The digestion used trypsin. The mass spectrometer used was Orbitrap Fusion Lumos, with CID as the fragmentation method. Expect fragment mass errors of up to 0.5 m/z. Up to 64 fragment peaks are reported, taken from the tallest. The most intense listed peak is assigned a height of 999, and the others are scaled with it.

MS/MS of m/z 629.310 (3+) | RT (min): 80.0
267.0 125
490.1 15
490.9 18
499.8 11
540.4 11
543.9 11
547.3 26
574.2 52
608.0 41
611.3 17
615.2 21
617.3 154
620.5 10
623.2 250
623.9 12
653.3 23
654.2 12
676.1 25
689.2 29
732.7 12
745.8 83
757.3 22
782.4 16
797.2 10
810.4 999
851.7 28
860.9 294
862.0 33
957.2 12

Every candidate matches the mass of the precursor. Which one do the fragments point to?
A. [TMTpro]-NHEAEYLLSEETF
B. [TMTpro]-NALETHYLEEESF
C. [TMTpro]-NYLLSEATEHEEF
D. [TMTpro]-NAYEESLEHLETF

It is D, [TMTpro]-NAYEESLEHLETF.

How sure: 0.99
Fragment matches: 267.0: y2, 617.3: y10(2+), 653.3: b3, 689.2: b9(2+), 745.8: b10(2+), 810.4: b11(2+), 860.9: b12(2+), 757.3: y6-H2O, 547.3: b7-H2O(2+), 851.7: b12-H2O(2+), 623.2: precursor-H2O(3+), 654.2: b3 13C